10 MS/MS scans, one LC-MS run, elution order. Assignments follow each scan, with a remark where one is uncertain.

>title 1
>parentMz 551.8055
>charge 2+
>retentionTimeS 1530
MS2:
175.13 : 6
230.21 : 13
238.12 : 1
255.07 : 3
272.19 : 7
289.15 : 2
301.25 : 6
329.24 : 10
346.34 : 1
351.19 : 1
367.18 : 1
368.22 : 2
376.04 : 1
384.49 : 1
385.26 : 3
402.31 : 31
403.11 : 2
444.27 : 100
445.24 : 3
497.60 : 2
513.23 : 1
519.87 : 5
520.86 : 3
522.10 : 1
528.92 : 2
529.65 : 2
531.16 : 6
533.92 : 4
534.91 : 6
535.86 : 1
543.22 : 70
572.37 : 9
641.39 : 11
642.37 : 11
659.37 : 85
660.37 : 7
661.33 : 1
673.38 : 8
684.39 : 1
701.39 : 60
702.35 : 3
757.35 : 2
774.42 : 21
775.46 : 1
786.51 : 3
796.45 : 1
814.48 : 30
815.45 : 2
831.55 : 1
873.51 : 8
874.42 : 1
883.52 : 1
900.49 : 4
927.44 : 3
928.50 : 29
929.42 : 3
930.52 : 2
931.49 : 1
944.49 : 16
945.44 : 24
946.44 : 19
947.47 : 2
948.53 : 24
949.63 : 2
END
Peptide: [TMT6plex]-VDQEINR
Assignment confidence: 99%
Mods: a TMT 6/10/11-plex tag on the N-terminus
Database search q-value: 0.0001
Species: Homo sapiens
Interpreted peaks: y1 = 175.13, y2-NH3 = 272.19, y2 = 289.15, a1 = 301.25, b1 = 329.24, y3-NH3 = 385.26, y3 = 402.31, y3 isotope = 403.11, b2 = 444.27, b2 isotope = 445.24, y4 = 531.16, precursor-H2O²⁺ = 543.22, b3 = 572.37, y5-H2O = 641.39, y5-NH3 = 642.37, y5 = 659.37, y5 isotope = 660.37, a4 = 673.38, b4 = 701.39, b4 isotope = 702.35, y6 = 774.42, y6 isotope = 775.46, a5 = 786.51, b5 = 814.48, b5 isotope = 815.45, a6 = 900.49, b6 = 928.50, b6 isotope = 929.42

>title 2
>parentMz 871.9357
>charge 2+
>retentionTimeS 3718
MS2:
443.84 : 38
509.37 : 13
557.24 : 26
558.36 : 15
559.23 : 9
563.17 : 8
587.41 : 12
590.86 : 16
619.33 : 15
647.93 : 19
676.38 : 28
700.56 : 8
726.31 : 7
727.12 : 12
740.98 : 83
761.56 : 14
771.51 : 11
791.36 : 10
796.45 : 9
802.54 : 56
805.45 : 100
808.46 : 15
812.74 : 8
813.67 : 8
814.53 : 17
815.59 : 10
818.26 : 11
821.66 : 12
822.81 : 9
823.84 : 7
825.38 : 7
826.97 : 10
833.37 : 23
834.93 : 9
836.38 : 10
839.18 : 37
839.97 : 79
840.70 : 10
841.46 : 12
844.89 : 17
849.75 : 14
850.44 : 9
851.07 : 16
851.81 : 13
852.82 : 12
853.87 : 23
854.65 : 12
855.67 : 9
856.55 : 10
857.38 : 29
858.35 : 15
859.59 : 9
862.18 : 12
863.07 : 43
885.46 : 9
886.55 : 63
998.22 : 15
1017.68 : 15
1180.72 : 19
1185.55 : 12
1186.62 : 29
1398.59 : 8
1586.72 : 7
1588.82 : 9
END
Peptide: [TMT6plex]-K[TMT6plex]LADMYGGGEED
Assignment confidence: 99%
Mods: a TMT 6/10/11-plex tag on the N-terminus and a TMT 6/10/11-plex tag on K1
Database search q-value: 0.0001
Species: Homo sapiens
Interpreted peaks: y6 = 563.17, b1 = 587.41, b2 = 700.56, y7 = 726.31, b10²⁺ = 740.98, b3 = 771.51, b11²⁺ = 805.45, y8 = 857.38, y8 isotope = 858.35, precursor-H2O²⁺ = 863.07, b4 = 886.55, b5 = 1017.68, b6 = 1180.72

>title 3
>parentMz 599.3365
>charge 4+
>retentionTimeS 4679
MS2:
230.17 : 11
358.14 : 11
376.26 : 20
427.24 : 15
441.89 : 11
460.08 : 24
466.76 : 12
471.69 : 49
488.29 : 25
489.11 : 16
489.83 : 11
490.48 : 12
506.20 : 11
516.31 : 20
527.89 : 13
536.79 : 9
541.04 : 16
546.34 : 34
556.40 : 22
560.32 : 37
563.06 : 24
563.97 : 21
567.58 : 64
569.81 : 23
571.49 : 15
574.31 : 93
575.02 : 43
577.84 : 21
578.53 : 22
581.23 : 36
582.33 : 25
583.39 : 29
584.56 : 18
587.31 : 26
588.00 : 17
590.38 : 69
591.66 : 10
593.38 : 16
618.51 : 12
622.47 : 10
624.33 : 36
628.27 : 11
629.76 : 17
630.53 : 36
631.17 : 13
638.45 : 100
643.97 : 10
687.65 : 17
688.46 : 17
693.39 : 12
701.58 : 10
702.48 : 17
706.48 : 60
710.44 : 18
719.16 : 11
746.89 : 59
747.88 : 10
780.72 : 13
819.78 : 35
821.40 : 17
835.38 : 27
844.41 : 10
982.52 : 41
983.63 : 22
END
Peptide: [TMT6plex]-VTEEFFHQGDIEK[TMT6plex]K[TMT6plex]
Assignment confidence: 99%
Mods: a TMT 6/10/11-plex tag on the N-terminus, a TMT 6/10/11-plex tag on K13 and a TMT 6/10/11-plex tag on K14
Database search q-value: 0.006
Species: Homo sapiens
Interpreted peaks: y1 = 376.26, y8³⁺ = 471.69, b7²⁺ = 560.32, y6²⁺ = 574.31, b8²⁺ = 624.33, y7²⁺ = 638.45, b10²⁺ = 710.44, y9²⁺ = 780.72, b5 = 835.38, b6 = 982.52, b6 isotope = 983.63

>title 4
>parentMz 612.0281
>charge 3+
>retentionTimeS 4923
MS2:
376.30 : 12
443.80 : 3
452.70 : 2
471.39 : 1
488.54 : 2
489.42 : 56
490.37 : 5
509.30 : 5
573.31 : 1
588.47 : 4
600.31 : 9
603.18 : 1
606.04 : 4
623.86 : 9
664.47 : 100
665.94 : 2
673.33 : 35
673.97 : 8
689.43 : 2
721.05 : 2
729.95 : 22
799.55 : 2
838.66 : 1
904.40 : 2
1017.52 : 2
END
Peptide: [TMT6plex]-AASASESALQTVIK[TMT6plex]
Assignment confidence: 90%
Mods: a TMT 6/10/11-plex tag on the N-terminus and a TMT 6/10/11-plex tag on K14
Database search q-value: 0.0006
Species: Homo sapiens
Interpreted peaks: y1 = 376.30, b8-H2O²⁺ = 443.80, b8²⁺ = 452.70, y2-H2O = 471.39, y2 = 489.42, y2 isotope = 490.37, b9²⁺ = 509.30, y3 = 588.47, b5-NH3 or y9-H2O²⁺ = 600.31, precursor-H2O³⁺ = 606.04, b11²⁺ = 623.86, b12-H2O²⁺ = 664.47, b12²⁺ = 673.33, y4 = 689.43, b13²⁺ = 729.95, b8 = 904.40, b9 = 1017.52

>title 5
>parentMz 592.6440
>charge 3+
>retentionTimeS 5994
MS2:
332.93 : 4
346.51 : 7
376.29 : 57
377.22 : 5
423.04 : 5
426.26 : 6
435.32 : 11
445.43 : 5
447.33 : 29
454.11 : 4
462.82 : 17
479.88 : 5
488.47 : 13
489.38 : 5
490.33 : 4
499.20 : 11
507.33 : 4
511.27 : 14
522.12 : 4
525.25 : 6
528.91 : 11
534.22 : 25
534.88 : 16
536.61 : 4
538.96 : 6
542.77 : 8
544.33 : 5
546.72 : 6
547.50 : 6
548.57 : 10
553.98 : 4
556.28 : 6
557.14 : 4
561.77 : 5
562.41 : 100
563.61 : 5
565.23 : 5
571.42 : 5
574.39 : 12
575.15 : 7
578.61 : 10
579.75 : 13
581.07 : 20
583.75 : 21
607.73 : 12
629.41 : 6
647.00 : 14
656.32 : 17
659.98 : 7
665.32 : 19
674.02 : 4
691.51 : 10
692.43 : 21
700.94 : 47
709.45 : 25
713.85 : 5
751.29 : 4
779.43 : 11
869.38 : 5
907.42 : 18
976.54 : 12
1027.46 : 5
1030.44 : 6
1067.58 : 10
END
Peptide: [TMT6plex]-YWLSQC[Carbamidomethyl]FDAK[TMT6plex]
Assignment confidence: 99%
Mods: a TMT 6/10/11-plex tag on the N-terminus, carbamidomethylation on C6 and a TMT 6/10/11-plex tag on K10
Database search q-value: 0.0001
Species: Homo sapiens
Interpreted peaks: y1 = 376.29, y1 isotope = 377.22, y5²⁺ = 435.32, y2 = 447.33, y6²⁺ = 499.20, y7²⁺ = 542.77, y3-H2O = 544.33, y3 = 562.41, b7²⁺ = 607.73, b8-H2O²⁺ = 656.32, b8²⁺ = 665.32, b9²⁺ = 700.94, y4 = 709.45, b4 = 779.43, y5 = 869.38, b5 = 907.42, b6 = 1067.58

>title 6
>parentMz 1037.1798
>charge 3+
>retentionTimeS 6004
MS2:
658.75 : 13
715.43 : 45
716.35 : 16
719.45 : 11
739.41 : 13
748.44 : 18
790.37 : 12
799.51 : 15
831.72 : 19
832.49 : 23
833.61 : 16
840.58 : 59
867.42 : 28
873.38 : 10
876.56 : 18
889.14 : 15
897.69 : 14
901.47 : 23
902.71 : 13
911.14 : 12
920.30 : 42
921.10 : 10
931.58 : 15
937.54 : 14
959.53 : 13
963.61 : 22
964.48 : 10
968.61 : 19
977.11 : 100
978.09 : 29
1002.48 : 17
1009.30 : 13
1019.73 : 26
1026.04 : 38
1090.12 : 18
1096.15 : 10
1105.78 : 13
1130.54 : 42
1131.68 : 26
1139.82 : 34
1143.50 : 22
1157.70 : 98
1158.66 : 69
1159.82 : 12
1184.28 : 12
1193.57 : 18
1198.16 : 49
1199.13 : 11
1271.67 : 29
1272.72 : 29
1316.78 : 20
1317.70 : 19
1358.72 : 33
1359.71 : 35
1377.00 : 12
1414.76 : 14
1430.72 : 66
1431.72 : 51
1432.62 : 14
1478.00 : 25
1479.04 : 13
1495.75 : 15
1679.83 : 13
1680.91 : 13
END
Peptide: [TMT6plex]-QNQDWTQWNPSHSNPEVLLQTTTR
Assignment confidence: 99%
Mods: a TMT 6/10/11-plex tag on the N-terminus
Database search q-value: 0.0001
Species: Homo sapiens
Interpreted peaks: b4 = 715.43, b4 isotope = 716.35, y6 = 719.45, y13²⁺ = 748.44, y7 = 832.49, y15²⁺ = 840.58, b12-H2O²⁺ = 867.42, b12²⁺ = 876.56, y16²⁺ = 897.69, b5 = 901.47, b13-H2O²⁺ = 911.14, b13²⁺ = 920.30, y8 = 931.58, b14²⁺ = 977.11, b6 = 1002.48, b16²⁺ = 1090.12, b7 = 1130.54, b7 isotope = 1131.68, b17²⁺ = 1139.82, y10 = 1157.70, y10 isotope = 1158.66, y20²⁺ = 1198.16, y11 = 1271.67, b20²⁺ or b8 = 1316.78, y12 = 1358.72, y12 isotope = 1359.71, y23²⁺ = 1377.00, b9 = 1430.72, b9 isotope = 1431.72, y13 = 1495.75, y15 = 1679.83, y15 isotope = 1680.91

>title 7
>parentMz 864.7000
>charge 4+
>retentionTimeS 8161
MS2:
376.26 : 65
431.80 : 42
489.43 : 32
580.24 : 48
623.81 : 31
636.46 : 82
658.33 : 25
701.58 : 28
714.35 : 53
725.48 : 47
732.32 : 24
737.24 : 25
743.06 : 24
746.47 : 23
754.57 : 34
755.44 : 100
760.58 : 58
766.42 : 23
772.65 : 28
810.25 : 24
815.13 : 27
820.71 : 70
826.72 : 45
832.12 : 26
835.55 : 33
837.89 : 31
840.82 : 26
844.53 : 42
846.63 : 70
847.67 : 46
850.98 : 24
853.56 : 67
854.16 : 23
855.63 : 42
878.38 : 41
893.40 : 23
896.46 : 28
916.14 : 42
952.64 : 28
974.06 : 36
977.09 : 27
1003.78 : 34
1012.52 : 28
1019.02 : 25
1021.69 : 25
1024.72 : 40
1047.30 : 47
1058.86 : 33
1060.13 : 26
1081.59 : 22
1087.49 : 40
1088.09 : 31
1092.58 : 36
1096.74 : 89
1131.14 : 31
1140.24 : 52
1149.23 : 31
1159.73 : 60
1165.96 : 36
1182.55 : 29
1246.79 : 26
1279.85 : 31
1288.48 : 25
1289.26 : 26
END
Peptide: [TMT6plex]-VSES[Phospho]PSPVTTNTPAQFASVSPTVPEFLK[TMT6plex]
Assignment confidence: 55%
Next best: [TMT6plex]-VSESPS[Phospho]PVTTNTPAQFASVSPTVPEFLK[TMT6plex] 20%; [TMT6plex]-VS[Phospho]ESPSPVTTNTPAQFASVSPTVPEFLK[TMT6plex] 10%
Localization is not certain.
Species: Homo sapiens
Interpreted peaks for the leading candidate: y1 = 376.26, y2 = 489.43, y3 = 636.46, b6 = 896.46, y16²⁺ = 974.06, b16²⁺ = 977.09, b17²⁺ = 1012.52, y17²⁺ = 1024.72, y18²⁺ = 1081.59, b8 = 1092.58, b19-H2O²⁺ = 1096.74, b20-H2O²⁺ = 1140.24, b20²⁺ = 1149.23, y8 = 1159.73, y20²⁺ = 1182.55, y9 = 1246.79

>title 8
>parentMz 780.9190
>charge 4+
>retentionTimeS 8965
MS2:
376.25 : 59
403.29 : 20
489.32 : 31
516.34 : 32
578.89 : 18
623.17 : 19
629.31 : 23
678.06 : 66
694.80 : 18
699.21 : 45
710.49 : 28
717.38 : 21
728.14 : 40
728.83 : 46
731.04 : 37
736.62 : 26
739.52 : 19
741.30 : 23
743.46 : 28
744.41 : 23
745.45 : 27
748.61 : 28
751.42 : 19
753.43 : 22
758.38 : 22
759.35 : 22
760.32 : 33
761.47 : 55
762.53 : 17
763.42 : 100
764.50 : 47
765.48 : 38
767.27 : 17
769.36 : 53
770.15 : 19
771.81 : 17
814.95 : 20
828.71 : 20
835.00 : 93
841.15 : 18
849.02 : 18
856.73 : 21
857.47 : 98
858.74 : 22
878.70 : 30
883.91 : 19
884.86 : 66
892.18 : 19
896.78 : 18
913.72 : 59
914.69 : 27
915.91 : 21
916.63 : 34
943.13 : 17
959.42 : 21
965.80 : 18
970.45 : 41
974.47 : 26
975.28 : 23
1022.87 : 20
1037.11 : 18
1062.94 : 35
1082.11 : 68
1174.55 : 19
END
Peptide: [TMT6plex]-YELC[Carbamidomethyl]DTYPALLVVPANIPDEELK[TMT6plex]
Assignment confidence: 90%
Mods: a TMT 6/10/11-plex tag on the N-terminus, carbamidomethylation on C4 and a TMT 6/10/11-plex tag on K23
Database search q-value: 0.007
Species: Homo sapiens
Interpreted peaks: y1 = 376.25, y2 = 489.32, y9²⁺ = 629.31, y10²⁺ = 678.06, b13²⁺ = 883.91, y6 = 959.42, y16²⁺ = 974.47, b7 = 1174.55

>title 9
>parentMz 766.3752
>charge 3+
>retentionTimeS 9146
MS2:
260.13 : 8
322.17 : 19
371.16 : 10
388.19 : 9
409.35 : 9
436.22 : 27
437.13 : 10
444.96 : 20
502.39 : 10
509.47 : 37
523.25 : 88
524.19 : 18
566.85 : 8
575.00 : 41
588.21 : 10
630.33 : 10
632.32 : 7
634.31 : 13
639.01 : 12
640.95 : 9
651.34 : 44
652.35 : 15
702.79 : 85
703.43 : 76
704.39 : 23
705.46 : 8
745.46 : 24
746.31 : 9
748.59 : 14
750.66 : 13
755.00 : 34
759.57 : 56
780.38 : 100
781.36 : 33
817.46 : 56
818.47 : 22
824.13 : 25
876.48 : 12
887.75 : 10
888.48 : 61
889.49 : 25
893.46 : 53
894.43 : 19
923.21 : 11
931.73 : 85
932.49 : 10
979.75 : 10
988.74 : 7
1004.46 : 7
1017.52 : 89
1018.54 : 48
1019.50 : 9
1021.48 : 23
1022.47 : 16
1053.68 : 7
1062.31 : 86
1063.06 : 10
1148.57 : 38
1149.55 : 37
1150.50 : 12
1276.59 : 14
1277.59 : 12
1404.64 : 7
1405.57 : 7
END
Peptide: [TMT6plex]-MDDLLAEMQQIEQSNFR
Assignment confidence: 99%
Mods: a TMT 6/10/11-plex tag on the N-terminus
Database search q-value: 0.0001
Species: Homo sapiens
Interpreted peaks: y2 = 322.17, b5²⁺ = 409.35, y3 = 436.22, y3 isotope = 437.13, b6²⁺ = 444.96, y8-H2O²⁺ = 502.39, b7²⁺ = 509.47, y4 = 523.25, y4 isotope = 524.19, b8²⁺ = 575.00, y5-NH3 = 634.31, b9²⁺ = 639.01, y10²⁺ = 640.95, y5 = 651.34, y5 isotope = 652.35, b10²⁺ = 702.79, b11²⁺ = 759.57, y6 = 780.38, y6 isotope = 781.36, b5 = 817.46, b5 isotope = 818.47, b12²⁺ = 824.13, y7-NH3 = 876.48, b6 = 888.48, b6 isotope = 889.49, y7 = 893.46, y7 isotope = 894.43, b14²⁺ = 931.73, b15²⁺ = 988.74, y8-NH3 = 1004.46, b7 = 1017.52, b7 isotope = 1018.54, y8 = 1021.48, y8 isotope = 1022.47, b16²⁺ = 1062.31, b8 = 1148.57, b9 = 1276.59, b9 isotope = 1277.59, b10 = 1404.64, b10 isotope = 1405.57

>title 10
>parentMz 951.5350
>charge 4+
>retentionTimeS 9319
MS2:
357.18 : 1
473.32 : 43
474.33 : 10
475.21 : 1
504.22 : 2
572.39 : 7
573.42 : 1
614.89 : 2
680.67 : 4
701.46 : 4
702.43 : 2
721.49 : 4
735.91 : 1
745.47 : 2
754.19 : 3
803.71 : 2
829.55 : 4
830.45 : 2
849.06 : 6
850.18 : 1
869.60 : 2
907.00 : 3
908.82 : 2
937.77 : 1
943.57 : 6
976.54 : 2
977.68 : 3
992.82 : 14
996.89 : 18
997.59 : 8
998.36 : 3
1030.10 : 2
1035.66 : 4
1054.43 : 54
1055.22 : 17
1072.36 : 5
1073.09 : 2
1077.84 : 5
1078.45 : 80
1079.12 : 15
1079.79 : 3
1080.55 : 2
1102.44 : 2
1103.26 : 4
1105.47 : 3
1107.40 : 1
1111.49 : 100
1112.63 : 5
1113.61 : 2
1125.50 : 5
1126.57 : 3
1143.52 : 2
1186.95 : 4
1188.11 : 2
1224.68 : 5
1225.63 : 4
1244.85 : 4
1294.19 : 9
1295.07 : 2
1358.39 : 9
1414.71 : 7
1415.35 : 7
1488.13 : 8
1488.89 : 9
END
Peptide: [TMT6plex]-LDPTFASATLLFQK[TMT6plex]DPPADVQLFQEVPK[TMT6plex]
Assignment confidence: 90%
Mods: a TMT 6/10/11-plex tag on the N-terminus, a TMT 6/10/11-plex tag on K14 and a TMT 6/10/11-plex tag on K28
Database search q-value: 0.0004
Species: Homo sapiens
Interpreted peaks: y2 = 473.32, y2 isotope = 474.33, y3 = 572.39, y3 isotope = 573.42, y4 = 701.46, y4 isotope = 702.43, y5 = 829.55, y5 isotope = 830.45, y13²⁺ = 849.06, b7-H2O = 943.57, y6 = 976.54, b14²⁺ = 996.89, b15²⁺ = 1054.43, b18²⁺ = 1186.95, b20²⁺ = 1294.19, b23²⁺ = 1488.13, b12-H2O = 1488.89

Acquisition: Species: Homo sapiens. Sample details: fraction: 5. The proteins were cleaved with trypsin. Fragmentation was carried out by CID, with Orbitrap Fusion Lumos as the instrument. Low-resolution MS/MS; allow 0.5 m/z on fragment masses.